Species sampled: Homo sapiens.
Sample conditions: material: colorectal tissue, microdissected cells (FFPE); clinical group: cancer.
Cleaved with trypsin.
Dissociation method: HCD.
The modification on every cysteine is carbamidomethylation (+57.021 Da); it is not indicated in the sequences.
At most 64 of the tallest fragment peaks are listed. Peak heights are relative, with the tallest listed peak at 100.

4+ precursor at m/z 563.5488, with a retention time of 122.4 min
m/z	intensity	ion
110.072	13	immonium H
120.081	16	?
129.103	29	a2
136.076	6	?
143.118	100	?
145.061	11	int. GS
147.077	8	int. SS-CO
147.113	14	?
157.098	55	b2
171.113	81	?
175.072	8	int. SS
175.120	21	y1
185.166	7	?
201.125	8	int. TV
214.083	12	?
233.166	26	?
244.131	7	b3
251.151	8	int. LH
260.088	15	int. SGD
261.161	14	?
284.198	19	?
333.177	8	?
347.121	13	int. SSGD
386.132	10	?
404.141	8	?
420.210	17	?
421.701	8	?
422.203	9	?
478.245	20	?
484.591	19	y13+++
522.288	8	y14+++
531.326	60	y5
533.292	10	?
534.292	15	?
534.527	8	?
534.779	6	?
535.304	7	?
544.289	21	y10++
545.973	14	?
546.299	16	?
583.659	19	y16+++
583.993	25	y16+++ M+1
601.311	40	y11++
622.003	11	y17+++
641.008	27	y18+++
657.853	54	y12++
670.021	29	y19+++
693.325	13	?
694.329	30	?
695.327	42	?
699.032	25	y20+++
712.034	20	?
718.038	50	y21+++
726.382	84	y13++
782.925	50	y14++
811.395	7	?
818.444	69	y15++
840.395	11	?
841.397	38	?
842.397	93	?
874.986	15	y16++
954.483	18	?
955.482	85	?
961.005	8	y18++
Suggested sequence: VGSSGDIALHINPRMGN[+0.9840]GTVVR (confidence 99%)
Modifications: deamidation on N17; Theoretical neutral mass: 2250.1539 Da; Matched intensity: 50%; Protein: Galectin-4 (LGALS4, P56470); Location: 227-248
Likely also present: AVIFCLSADK, 2+, precursor 562.30. Ions: 147.113 -> y1 | 171.113 -> b2 | 284.198 -> b3 | 333.177 -> y3 | 420.210 -> y4 | 533.292 -> y5 | 693.325 -> y6 | 840.395 -> y7